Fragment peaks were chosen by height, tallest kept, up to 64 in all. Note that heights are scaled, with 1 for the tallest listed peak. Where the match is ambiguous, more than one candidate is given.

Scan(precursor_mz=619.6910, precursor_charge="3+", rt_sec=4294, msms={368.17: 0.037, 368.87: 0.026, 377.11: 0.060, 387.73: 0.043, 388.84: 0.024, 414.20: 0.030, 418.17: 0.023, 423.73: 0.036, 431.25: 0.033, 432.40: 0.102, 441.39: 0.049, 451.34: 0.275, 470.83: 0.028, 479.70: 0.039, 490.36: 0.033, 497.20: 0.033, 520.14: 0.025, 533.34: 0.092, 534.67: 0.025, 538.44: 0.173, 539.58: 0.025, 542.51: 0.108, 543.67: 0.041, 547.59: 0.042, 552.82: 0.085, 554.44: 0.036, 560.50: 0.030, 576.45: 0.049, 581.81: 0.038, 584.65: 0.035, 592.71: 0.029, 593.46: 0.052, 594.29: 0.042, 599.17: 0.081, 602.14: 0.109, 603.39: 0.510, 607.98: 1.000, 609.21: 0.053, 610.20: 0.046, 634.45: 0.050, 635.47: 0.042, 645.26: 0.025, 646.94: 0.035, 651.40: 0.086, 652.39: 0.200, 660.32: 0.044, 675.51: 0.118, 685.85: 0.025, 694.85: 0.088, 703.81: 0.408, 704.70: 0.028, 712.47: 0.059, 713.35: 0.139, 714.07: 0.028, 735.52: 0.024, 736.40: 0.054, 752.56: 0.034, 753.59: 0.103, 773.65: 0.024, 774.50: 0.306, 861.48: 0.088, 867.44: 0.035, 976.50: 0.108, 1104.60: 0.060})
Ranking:
1. (+304.21)-LSGIVSDQTNSK(+304.21) [near certain, 99%]
Theoretical neutral mass: 1856.0500 Da | Error: +0.6 ppm | Matched intensity: 49% | Cleavages seen: 9 of 11 | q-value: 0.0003 | Species: Mus musculus | Residues whose order the peaks leave open: S2-I4
Fragment assignments: 451.34 -> y1; 538.44 -> y2; 652.39 -> y3; 753.59 -> y4; 542.51 -> y7^2; 418.17 -> b1; 675.51 -> b4; 774.50 -> b5; 861.48 -> b6; 976.50 -> b7; 1104.60 -> b8; 552.82 -> b8^2; 603.39 -> b9^2; 703.81 -> b11^2; 533.34 -> y7-H2O^2; 651.40 -> b10-H2O^2; 694.85 -> b11-H2O^2; 539.58 -> y2+i

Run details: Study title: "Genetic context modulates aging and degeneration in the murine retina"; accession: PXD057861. Sample species: Mus musculus. Recorded for this sample: material: retina; mixed conditions: nine mouse strains at 4, 12 and 18 months, both sexes, plus pooled carrier channel. The proteins had been digested by trypsin. Fragment spectra were generated by CID and measured on Orbitrap Eclipse. The fragment scans are low resolution (about ±0.5 m/z).